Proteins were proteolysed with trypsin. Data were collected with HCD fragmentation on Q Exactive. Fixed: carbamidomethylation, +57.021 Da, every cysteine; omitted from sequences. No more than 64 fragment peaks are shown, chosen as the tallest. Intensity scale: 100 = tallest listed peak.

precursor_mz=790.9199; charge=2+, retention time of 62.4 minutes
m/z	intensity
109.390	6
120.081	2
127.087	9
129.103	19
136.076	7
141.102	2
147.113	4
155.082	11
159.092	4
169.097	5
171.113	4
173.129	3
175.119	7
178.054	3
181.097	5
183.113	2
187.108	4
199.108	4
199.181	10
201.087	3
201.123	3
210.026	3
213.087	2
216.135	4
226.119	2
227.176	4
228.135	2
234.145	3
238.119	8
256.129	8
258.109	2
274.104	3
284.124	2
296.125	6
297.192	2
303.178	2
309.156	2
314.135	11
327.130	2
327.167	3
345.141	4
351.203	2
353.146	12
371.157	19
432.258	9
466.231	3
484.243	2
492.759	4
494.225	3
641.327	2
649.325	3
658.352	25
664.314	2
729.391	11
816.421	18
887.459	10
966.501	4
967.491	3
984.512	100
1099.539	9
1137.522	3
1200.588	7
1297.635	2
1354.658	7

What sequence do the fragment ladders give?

In neutral form, the 2+ precursor at m/z 790.9199 has a mass of 1579.825 Da.

The y ladder begins at 19.018 (water plus a proton) and is read from the C-terminus:
y1 175.119: +156.101 = R
y 432.258: +257.139 = possibly E + K, or R + T
y 658.352: +226.094 = possibly E + P
y 729.391: +71.039 = A
y 816.421: +87.030 = S
y 887.459: +71.038 = A
y 984.512: +97.053 = P
y 1099.539: +115.027 = D
y 1200.588: +101.049 = T
y 1297.635: +97.047 = P
y 1354.658: +57.023 = G
From the last y ion to the whole peptide (MH+): 226.17 = possibly L/I + L/I

Result: {226.17}GPTDPASA{226.094}{257.139}R, incomplete where a mass is shown.

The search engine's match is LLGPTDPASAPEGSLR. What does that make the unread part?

Gap 226.17 -> LL (226.168)
Gap 226.094 -> PE (226.095)
Gap 257.139 -> GSL (257.138)
Its calculated mass is 1579.821 Da, and the precursor gives 1579.825.

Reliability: 99%
Ions assigned: y10 at 984.512 | y6 at 658.352 | int(GPTD) at 371.157 | y8 at 816.421 | y7 at 729.391 | int(GP) at 155.082 | int(PTD) at 314.135 | a2 at 199.181 | y9 at 887.459 | y11 at 1099.539 | y4 at 432.258 | int(GP-CO) at 127.087 | int(GPT) at 256.129 | int(GPT-H2O) at 238.119 | y1 at 175.119 | y14 at 1354.658 | y12 at 1200.588 | int(PTD-H2O) at 296.125 | int(PT-H2O) at 181.097 | int(PA) at 169.097 | y10 2+ at 492.759 | int(LG) at 171.113 | int(PT) at 199.108 | y10-H2O at 966.501 | b2 at 227.176 | int(EGS) at 274.104 | int(SL-CO) at 173.129 | int(PASA) at 327.167 | int(SL) at 201.123 | y10-NH3 at 967.491 | y13 2+ at 649.325 | int(PA-CO) at 141.102 | y6-NH3 at 641.327 | int(DPA) at 284.124 | int(DP) at 213.087 | y10-NH3 2+ at 484.243 | y13 at 1297.635 | int(SL-H2O) at 183.113